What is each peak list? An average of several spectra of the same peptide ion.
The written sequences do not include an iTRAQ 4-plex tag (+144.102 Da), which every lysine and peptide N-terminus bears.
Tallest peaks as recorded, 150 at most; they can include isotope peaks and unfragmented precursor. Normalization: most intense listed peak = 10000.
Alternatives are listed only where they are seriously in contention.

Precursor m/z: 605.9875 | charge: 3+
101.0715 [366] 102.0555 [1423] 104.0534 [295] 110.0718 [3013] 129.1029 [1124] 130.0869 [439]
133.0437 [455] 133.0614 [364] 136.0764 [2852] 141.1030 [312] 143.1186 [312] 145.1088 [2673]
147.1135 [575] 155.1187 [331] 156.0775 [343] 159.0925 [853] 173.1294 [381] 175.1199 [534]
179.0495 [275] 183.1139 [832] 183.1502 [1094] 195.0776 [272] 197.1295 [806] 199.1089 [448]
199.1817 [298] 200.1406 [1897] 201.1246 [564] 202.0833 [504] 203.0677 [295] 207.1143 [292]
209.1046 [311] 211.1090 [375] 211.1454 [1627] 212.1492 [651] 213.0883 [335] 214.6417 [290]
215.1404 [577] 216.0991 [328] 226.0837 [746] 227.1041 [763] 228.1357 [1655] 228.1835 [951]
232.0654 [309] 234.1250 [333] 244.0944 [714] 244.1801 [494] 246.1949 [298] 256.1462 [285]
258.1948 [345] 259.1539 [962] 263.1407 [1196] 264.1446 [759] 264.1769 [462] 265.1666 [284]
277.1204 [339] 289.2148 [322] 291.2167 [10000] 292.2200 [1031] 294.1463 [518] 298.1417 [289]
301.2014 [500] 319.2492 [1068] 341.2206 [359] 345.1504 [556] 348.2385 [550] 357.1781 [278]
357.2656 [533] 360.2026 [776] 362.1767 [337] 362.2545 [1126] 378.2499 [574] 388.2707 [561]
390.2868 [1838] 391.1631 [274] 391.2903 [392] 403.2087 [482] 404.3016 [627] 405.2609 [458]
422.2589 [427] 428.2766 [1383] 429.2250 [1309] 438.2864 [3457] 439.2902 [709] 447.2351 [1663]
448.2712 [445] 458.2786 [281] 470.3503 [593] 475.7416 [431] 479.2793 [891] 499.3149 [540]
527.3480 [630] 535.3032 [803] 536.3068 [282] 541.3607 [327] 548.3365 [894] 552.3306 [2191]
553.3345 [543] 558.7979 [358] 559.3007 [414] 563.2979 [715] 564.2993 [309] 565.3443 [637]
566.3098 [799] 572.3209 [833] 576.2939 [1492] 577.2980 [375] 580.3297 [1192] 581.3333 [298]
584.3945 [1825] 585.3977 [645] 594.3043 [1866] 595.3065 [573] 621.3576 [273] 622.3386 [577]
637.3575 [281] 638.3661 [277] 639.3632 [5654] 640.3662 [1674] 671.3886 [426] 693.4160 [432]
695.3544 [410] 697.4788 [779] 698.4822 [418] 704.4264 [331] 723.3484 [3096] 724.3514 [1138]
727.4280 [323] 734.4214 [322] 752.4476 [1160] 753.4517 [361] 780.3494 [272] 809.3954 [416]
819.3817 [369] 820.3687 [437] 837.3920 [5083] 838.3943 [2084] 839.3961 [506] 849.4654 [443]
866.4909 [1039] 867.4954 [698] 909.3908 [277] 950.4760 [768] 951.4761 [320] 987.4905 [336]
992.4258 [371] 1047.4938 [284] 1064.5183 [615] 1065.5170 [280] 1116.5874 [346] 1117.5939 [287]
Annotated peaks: y1 = 291.2167; y2 = 438.2864; y3 = 552.3306; y4 = 639.3632; y5 = 752.4476; y6 = 866.4909; b1 = 259.1539; b2 = 360.2026; b3 = 447.2351; b4 = 594.3043; b5 = 723.3484; b6 = 837.3920; b7 = 950.4760; b8 = 1064.5183; y3-NH3 = 535.3032; y4-H2O = 621.3576; y4-NH3 = 622.3386; y6-NH3 = 849.4654; b3-H2O = 429.2250; b4-H2O = 576.2939; b6-H2O = 819.3817; b6-NH3 = 820.3687; b8-NH3 = 1047.4938; a4 = 566.3098; a5 = 695.3544; a6 = 809.3954; int. IS-CO = 173.1294; int. IS-H2O = 183.1139; int. NI-CO = 200.1406; int. IS = 201.1246; int. SN = 202.0833; int. EN-CO = 216.0991; int. EN-H2O = 226.0837; int. NI = 228.1357; int. EN = 244.0944; int. FE = 277.1204; int. INI = 341.2206; int. ENI = 357.1781; int. FEN = 391.1631; imm E = 102.0555; intact tag = 145.1088; y1+i = 292.2200; y2+i = 439.2902; y3-NH3+i = 536.3068; y3+i = 553.3345; b4-H2O+i = 577.2980; b4+i = 595.3065; y4+i = 640.3662; b5+i = 724.3514; y5+i = 753.4517; b6+i = 838.3943; b6+2i = 839.3961; y6+i = 867.4954; b7+i = 951.4761; b8+i = 1065.5170
Suggested sequence: NTSFENINISNFK (confident)
Elemental formula: C75[13C]6H126N20[15N]2O25
Theoretical neutral mass: 1814.9406 Da
Matched intensity: 55%
Order not shown by the fragments: none

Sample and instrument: The specimen is from Plasmodium falciparum. The data were collected using HCD fragmentation.